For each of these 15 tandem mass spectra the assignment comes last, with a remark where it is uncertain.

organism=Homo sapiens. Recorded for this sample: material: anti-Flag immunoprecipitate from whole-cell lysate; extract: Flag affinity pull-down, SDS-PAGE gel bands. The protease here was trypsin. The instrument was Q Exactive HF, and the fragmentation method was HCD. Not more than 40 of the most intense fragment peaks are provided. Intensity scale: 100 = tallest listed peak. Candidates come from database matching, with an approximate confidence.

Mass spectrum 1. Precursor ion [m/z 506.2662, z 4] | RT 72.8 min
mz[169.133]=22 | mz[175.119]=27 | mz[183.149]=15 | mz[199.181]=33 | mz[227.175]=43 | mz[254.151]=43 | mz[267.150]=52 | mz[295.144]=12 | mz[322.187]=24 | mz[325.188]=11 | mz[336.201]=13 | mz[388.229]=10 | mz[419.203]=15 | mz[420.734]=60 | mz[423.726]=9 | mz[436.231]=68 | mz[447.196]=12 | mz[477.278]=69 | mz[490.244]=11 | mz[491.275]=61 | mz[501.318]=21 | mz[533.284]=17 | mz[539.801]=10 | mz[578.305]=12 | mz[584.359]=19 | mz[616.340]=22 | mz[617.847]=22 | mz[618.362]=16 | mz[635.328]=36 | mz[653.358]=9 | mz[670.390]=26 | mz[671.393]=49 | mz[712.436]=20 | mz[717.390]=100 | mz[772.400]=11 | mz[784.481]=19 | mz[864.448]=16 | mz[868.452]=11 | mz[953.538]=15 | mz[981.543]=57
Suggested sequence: RFQTIPLYYIEDHNGR [about even]
Annotation: 175.12 is y1; 267.15 is b4 2+; 533.28 is b4

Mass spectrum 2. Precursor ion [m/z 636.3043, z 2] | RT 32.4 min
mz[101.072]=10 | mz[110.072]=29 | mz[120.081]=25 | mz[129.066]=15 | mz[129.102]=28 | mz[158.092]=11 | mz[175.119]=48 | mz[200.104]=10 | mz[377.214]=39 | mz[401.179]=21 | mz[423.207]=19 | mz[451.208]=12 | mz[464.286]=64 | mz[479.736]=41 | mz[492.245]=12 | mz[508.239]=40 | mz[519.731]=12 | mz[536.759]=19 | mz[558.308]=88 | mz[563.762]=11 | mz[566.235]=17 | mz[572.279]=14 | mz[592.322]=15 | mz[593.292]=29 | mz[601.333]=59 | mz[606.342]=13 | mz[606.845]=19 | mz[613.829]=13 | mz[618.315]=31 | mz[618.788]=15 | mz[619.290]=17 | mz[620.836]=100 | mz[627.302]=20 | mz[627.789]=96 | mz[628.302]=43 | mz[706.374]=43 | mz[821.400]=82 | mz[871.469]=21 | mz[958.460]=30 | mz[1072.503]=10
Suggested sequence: GAANHDLTDTTR [almost certain]
Modifications: none; Theoretical neutral mass: 1270.5902 Da; Backbone bonds with an ion: 9 of 11; Organism: Homo sapiens
Annotation: 101.07 is a2; 110.07 is immonium H; 129.07 is b2; 158.09 is y1-NH3; 175.12 is y1; 200.10 is b3; 377.21 is y3; 451.21 is b5; 479.74 is y8 2+; 492.25 is y4; 536.76 is y9 2+; 563.76 is y10-NH3 2+; 566.24 is b6; 572.28 is y10 2+; 593.29 is y5; 627.30 is precursor-H2O 2+; 627.79 is precursor-NH3 2+; 706.37 is y6; 821.40 is y7; 958.46 is y8; 1072.50 is y9

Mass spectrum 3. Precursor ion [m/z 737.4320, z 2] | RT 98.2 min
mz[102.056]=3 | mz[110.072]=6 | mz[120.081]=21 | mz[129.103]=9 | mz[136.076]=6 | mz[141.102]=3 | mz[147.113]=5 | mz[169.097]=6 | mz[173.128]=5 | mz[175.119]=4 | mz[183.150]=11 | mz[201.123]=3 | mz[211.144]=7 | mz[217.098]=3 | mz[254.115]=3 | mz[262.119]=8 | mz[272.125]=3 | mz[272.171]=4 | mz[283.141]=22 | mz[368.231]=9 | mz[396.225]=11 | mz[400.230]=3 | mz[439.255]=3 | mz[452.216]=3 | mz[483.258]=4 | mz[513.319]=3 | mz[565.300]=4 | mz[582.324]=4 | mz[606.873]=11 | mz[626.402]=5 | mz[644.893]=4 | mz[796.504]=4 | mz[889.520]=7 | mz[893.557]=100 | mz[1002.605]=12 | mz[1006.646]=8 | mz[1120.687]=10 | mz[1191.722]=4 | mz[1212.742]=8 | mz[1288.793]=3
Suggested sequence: FNPILDMLAALKK [highly likely]
Modifications: none; Theoretical neutral mass: 1472.8425 Da; Backbone bonds with an ion: 4 of 12; Organism: Homo sapiens
Annotation: 120.08 is immonium F; 129.10 is y1-H2O; 147.11 is y1; 262.12 is b2; 439.26 is internal PILD; 606.87 is y11 2+; 889.52 is y8; 1002.61 is y9; 1212.74 is y11

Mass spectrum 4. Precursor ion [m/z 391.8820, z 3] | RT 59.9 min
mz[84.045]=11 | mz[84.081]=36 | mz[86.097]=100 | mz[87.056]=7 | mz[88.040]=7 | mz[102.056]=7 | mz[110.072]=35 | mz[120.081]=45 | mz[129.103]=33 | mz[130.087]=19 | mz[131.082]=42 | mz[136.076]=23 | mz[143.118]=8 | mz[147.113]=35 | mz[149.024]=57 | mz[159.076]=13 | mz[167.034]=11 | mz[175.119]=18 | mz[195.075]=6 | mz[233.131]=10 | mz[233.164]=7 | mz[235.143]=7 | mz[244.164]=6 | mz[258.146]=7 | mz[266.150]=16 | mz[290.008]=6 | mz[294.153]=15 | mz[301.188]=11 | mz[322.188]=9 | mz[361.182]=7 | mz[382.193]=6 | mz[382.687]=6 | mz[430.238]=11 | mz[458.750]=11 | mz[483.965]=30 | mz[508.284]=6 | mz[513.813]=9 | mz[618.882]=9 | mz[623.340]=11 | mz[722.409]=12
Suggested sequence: SAVGHVFSLEK [almost certain]
Modifications: none; Theoretical neutral mass: 1172.6190 Da; Backbone bonds with an ion: 6 of 10; Organism: Homo sapiens
Annotation: 84.05 is immonium E-H2O; 84.08 is immonium K-NH3; 86.10 is immonium L/I; 102.06 is immonium E; 110.07 is immonium H; 120.08 is immonium F; 129.10 is y1-H2O; 130.09 is y1-NH3; 131.08 is a2; 147.11 is y1; 159.08 is b2; 258.15 is b3; 430.24 is y7 2+; 458.75 is y8 2+; 508.28 is y9 2+; 623.34 is y5; 722.41 is y6

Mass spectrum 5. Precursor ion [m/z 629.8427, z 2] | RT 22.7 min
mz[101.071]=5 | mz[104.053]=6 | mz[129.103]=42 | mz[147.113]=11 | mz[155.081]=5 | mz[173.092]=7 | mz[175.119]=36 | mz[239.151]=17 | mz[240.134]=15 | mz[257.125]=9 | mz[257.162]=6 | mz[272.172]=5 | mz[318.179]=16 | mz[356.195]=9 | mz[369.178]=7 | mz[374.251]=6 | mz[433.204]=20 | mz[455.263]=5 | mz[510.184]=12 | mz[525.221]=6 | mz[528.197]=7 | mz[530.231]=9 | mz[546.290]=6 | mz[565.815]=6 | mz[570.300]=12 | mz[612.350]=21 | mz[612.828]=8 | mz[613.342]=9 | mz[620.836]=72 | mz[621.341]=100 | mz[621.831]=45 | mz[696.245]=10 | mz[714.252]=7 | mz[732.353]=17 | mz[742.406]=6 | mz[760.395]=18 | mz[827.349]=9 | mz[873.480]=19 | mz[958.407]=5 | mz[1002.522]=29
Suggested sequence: QKELEQEAKR [almost certain]
Modifications: none; Theoretical neutral mass: 1257.6677 Da; Backbone bonds with an ion: 6 of 9; Organism: Homo sapiens
Annotation: 101.07 is a1; 175.12 is y1; 239.15 is b2-H2O; 240.13 is b2-NH3; 257.16 is b2; 369.18 is b3-NH3; 374.25 is y3; 565.82 is y9 2+; 613.34 is y5-H2O; 620.84 is precursor-H2O 2+; 621.34 is precursor-H2O 2+ isotope; 760.40 is y6; 873.48 is y7; 1002.52 is y8

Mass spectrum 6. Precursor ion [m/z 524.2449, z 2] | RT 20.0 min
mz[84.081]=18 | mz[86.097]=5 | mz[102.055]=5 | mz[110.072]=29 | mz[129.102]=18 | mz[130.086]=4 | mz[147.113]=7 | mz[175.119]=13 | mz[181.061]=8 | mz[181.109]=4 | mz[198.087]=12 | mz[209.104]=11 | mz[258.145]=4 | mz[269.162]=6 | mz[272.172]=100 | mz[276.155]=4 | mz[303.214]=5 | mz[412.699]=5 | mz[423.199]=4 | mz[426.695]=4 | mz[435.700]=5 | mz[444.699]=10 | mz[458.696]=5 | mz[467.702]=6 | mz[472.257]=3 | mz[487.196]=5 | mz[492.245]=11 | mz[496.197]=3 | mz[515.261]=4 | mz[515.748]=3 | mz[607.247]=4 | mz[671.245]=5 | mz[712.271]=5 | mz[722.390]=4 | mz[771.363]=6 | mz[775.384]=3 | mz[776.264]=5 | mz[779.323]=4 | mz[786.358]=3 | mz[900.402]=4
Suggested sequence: HAM[Oxidation]HQTGHL [highly likely]
Modifications: oxidation on M3; Theoretical neutral mass: 1046.4716 Da; Backbone bonds with an ion: 3 of 8; Organism: Homo sapiens
Annotation: 86.10 is immonium L/I; 110.07 is immonium H; 181.11 is a2; 209.10 is b2; 269.16 is y2; 458.70 is b8 2+; 492.25 is precursor-CH4SO 2+; 775.38 is y7-CH4SO; 779.32 is b7

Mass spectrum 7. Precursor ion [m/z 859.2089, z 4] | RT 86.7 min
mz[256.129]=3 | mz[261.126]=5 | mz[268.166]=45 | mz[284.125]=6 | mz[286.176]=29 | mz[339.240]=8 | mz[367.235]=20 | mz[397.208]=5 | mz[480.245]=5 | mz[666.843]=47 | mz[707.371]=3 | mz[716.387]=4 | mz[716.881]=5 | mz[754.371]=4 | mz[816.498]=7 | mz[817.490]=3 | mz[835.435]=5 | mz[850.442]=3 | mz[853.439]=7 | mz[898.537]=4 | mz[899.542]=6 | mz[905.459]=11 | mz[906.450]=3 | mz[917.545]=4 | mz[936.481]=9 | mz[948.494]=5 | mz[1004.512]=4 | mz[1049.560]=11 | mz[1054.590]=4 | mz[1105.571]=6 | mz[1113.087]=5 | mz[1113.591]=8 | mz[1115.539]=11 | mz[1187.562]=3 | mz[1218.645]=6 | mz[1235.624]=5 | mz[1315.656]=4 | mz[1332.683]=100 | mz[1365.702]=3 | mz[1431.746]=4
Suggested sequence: IAFPYLYNNLPHHVHLTWYHTPNVVFIK [about even]
Annotation: 816.50 is y7; 850.44 is b7-H2O; 899.54 is y8-H2O; 917.55 is y8; 1054.59 is y9; 1113.09 is y18 2+; 1113.59 is y18 2+ isotope

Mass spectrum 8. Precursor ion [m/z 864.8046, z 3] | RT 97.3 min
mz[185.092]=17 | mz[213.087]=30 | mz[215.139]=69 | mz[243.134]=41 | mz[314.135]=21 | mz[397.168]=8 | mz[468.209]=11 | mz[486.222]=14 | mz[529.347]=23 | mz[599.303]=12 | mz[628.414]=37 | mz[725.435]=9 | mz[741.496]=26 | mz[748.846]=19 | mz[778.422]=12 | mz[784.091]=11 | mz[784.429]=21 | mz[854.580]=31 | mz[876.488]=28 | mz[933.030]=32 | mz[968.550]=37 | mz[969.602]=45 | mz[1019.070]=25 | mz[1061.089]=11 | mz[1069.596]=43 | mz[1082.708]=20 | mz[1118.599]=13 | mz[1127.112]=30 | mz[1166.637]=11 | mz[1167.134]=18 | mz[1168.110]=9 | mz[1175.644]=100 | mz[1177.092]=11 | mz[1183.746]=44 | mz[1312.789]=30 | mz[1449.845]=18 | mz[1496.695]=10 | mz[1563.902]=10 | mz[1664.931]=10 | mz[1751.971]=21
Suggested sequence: IEPDTTALSTNHETIDLLVQILR [almost certain]
Modifications: none; Theoretical neutral mass: 2591.3806 Da; Backbone bonds with an ion: 17 of 22; Organism: Homo sapiens
Annotation: 185.09 is internal PD-CO; 213.09 is internal PD; 215.14 is a2; 243.13 is b2; 314.14 is internal PDT; 486.22 is internal PDTTA; 529.35 is y4; 599.30 is internal PDTTAL; 628.41 is y5; 725.44 is y12 2+; 741.50 is y6; 784.09 is y21 3+; 784.43 is y21 3+ isotope; 854.58 is y7; 876.49 is y15 2+; 933.03 is y16 2+; 968.55 is y17 2+; 969.60 is y8; 1019.07 is y18 2+; 1061.09 is y19-NH3 2+; 1069.60 is y19 2+; 1118.60 is y20-NH3 2+; 1127.11 is y20 2+; 1166.64 is y21-H2O 2+; 1167.13 is y21-NH3 2+; 1175.64 is y21 2+; 1183.75 is y10; 1312.79 is y11; 1449.85 is y12; 1563.90 is y13; 1664.93 is y14; 1751.97 is y15

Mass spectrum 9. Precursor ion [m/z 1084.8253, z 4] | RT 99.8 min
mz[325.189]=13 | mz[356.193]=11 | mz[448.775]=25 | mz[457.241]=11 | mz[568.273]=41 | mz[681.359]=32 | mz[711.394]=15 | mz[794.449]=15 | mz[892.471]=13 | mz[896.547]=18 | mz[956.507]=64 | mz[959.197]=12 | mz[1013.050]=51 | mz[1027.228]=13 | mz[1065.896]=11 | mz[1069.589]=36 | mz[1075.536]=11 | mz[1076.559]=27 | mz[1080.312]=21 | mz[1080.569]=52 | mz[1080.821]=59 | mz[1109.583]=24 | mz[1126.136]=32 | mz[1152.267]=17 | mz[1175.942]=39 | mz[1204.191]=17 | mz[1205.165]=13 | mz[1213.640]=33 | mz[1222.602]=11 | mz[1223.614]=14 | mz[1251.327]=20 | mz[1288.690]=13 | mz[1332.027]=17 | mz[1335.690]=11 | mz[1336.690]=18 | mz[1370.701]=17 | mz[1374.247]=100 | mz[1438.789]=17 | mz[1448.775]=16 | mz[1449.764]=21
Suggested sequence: QTINQLLAEMDGFKPNEGVIIIGATNFPEALDNALIRPGR [highly likely]
Modifications: none; Theoretical neutral mass: 4335.2685 Da; Backbone bonds with an ion: 18 of 39; Organism: Homo sapiens
Annotation: 325.19 is b3-H2O; 356.19 is internal INQ; 448.78 is y8 2+; 457.24 is b4; 568.27 is b5-NH3; 681.36 is b6-NH3; 711.39 is y13 2+; 794.45 is b7-NH3; 892.47 is y16 2+; 896.55 is y8; 956.51 is y18 2+; 959.20 is y27 3+; 1013.05 is y19 2+; 1027.23 is y29 3+; 1069.59 is y20 2+; 1080.31 is precursor-H2O 4+; 1080.57 is precursor-NH3 4+; 1080.82 is precursor-NH3 4+ isotope; 1126.14 is y21 2+; 1152.27 is y32 3+; 1175.94 is y33 3+; 1204.19 is y23 2+; 1213.64 is y34 3+; 1251.33 is y35 3+; 1332.03 is y37 3+; 1336.69 is b37 3+; 1374.25 is y26 2+

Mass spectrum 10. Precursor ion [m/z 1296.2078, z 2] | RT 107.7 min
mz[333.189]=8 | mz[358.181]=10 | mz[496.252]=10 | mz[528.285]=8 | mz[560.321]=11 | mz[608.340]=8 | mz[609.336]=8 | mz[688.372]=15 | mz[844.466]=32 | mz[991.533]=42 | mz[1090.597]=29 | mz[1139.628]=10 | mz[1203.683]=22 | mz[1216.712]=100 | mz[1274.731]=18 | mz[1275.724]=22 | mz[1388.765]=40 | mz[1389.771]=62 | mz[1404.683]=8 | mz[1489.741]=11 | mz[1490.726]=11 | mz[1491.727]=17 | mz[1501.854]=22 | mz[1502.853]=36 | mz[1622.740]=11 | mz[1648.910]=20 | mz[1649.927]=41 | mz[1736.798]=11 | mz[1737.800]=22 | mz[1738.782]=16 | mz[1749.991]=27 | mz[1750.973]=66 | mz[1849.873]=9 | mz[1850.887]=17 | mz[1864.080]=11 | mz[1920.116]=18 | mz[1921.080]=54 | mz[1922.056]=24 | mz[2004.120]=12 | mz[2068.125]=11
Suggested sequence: GLGSPLM[Oxidation]GLTFINALVFGVQGNTLR [highly likely]
Modifications: oxidation on M7; Theoretical neutral mass: 2590.3941 Da; Backbone bonds with an ion: 11 of 24; Organism: Homo sapiens
Annotation: 358.18 is internal PLM[Oxidation]; 528.29 is internal PLM[Oxidation]GL; 560.32 is y5; 608.34 is b7-CH4SO; 688.37 is y6; 844.47 is y8; 991.53 is y9; 1090.60 is y10; 1203.68 is y11; 1274.73 is y12; 1275.72 is y12 isotope; 1388.77 is y13; 1389.77 is y13 isotope; 1501.85 is y14; 1502.85 is y14 isotope; 1648.91 is y15; 1749.99 is y16

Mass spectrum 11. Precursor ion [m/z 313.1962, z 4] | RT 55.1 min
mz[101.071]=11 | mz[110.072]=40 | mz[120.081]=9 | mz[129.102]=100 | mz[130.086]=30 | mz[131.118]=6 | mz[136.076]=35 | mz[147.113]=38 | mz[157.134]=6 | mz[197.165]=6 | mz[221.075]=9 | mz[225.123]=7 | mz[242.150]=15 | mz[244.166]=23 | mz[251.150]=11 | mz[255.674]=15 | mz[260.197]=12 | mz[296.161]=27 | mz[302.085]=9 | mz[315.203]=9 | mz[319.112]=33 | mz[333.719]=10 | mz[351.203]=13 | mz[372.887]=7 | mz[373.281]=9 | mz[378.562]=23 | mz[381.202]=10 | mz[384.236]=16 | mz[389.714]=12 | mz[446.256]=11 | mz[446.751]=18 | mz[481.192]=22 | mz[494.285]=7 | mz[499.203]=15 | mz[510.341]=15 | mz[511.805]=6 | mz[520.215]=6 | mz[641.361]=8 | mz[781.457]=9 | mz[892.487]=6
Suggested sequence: VKLQDGVHIIK [almost certain]
Modifications: none; Theoretical neutral mass: 1248.7554 Da; Backbone bonds with an ion: 9 of 10; Organism: Homo sapiens
Annotation: 101.07 is immonium Q; 110.07 is immonium H; 129.10 is y1-H2O; 130.09 is y1-NH3; 147.11 is y1; 255.67 is y4 2+; 260.20 is y2; 333.72 is y6 2+; 373.28 is y3; 384.24 is y10 3+; 446.26 is y8-H2O 2+; 446.75 is y8-NH3 2+; 510.34 is y4; 511.81 is y9 2+; 641.36 is b6; 781.46 is y7; 892.49 is y8-NH3

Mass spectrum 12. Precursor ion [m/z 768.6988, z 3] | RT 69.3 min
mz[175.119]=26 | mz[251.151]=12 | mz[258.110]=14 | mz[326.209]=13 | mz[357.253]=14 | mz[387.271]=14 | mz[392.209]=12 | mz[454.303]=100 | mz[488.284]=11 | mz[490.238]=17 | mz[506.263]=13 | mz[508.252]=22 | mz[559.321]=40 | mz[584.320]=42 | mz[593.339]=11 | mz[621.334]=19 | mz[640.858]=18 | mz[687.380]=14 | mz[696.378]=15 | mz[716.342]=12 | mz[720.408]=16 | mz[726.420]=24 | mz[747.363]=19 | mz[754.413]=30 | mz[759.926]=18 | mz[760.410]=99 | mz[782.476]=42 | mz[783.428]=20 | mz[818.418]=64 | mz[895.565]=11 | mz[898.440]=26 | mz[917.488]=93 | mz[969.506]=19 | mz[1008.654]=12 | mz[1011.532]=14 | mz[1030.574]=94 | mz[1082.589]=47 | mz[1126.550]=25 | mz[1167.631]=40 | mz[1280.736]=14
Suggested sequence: TGPM[Oxidation]GHTYGFIDLDSHAEALR [highly likely]
Modifications: oxidation on M4; Theoretical neutral mass: 2303.0641 Da; Backbone bonds with an ion: 8 of 20; Organism: Homo sapiens
Annotation: 175.12 is y1; 392.21 is y7 2+; 488.28 is y4; 506.26 is y9 2+; 559.32 is y5; 696.38 is y6; 747.36 is precursor-CH4SO 3+; 898.44 is y8; 1011.53 is y9; 1126.55 is y10

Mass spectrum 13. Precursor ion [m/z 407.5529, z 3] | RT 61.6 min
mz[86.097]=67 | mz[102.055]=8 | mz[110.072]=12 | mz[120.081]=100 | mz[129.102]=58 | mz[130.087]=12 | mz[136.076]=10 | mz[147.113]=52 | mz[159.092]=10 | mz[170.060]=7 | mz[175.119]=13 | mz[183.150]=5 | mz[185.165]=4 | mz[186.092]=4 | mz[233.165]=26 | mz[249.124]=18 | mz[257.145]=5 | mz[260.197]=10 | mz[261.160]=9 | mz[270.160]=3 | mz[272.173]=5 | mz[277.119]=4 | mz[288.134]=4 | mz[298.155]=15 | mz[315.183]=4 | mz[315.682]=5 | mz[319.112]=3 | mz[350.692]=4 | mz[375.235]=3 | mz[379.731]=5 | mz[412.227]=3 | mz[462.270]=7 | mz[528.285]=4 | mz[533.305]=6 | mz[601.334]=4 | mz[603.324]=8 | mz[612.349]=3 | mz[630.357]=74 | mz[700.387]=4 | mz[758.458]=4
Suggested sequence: FEWKPASSLR [almost certain]
Modifications: none; Theoretical neutral mass: 1219.6350 Da; Backbone bonds with an ion: 7 of 9; Organism: Homo sapiens
Annotation: 86.10 is immonium L/I; 102.06 is immonium E; 120.08 is immonium F; 159.09 is immonium W; 175.12 is y1; 249.12 is a2; 277.12 is b2; 315.18 is internal WK; 315.68 is y6 2+; 375.24 is y3; 379.73 is y7 2+; 462.27 is y4; 528.29 is y9-H2O 2+; 533.31 is y5; 612.35 is y6-H2O; 630.36 is y6; 758.46 is y7

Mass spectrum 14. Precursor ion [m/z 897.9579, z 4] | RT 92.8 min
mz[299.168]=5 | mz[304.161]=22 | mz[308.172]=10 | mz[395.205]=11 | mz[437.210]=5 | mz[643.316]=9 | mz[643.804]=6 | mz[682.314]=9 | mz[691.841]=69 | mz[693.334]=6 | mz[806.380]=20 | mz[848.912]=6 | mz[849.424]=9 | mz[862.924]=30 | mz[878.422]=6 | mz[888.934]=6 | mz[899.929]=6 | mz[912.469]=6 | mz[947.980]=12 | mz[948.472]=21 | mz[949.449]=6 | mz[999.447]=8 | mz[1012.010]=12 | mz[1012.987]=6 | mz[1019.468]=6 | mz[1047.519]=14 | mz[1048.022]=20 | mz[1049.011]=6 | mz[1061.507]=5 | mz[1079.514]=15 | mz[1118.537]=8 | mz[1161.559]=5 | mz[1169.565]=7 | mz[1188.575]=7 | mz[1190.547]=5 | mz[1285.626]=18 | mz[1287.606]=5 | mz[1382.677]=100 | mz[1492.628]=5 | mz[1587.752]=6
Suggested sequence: AHVESFNYAVHEGLGLAVQAIPPFEFAFKDER [highly likely]
Modifications: none; Theoretical neutral mass: 3587.7838 Da; Backbone bonds with an ion: 14 of 31; Organism: Homo sapiens
Annotation: 304.16 is y2; 308.17 is b3; 437.21 is b4; 643.32 is y10 2+; 691.84 is y11 2+; 806.38 is b15 2+; 862.92 is b16 2+; 912.47 is y7; 947.98 is b18 2+; 1012.01 is b19 2+; 1019.47 is b9; 1047.52 is b20 2+; 1048.02 is b20 2+ isotope; 1118.54 is b10; 1188.58 is y9; 1285.63 is y10; 1382.68 is y11

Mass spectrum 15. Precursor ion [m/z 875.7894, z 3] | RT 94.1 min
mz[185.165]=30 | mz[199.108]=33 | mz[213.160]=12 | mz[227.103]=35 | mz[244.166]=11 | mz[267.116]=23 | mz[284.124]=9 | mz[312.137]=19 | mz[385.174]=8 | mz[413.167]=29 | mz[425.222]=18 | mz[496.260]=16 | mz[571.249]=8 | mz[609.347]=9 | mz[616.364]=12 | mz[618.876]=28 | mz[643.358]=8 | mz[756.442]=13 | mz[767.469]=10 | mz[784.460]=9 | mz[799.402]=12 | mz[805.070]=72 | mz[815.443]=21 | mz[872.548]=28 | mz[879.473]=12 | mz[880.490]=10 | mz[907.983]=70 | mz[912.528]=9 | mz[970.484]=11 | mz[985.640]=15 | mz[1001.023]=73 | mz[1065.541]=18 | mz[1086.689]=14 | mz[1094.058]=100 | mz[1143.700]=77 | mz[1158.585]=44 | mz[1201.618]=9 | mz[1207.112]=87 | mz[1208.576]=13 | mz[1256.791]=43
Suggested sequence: IVPEGEWGQFMDALREPLPATLR [highly likely]
Modifications: none; Theoretical neutral mass: 2624.3421 Da; Backbone bonds with an ion: 9 of 22; Organism: Homo sapiens
Annotation: 185.17 is a2; 199.11 is internal PE-CO; 213.16 is b2; 227.10 is internal PE; 284.12 is internal PEG; 413.17 is internal PEGE; 618.88 is y11 2+; 805.07 is y21 3+; 815.44 is y14 2+; 879.47 is y15 2+; 907.98 is y16 2+; 1001.02 is y17 2+; 1065.54 is y18 2+; 1094.06 is y19 2+; 1158.59 is y20 2+; 1207.11 is y21 2+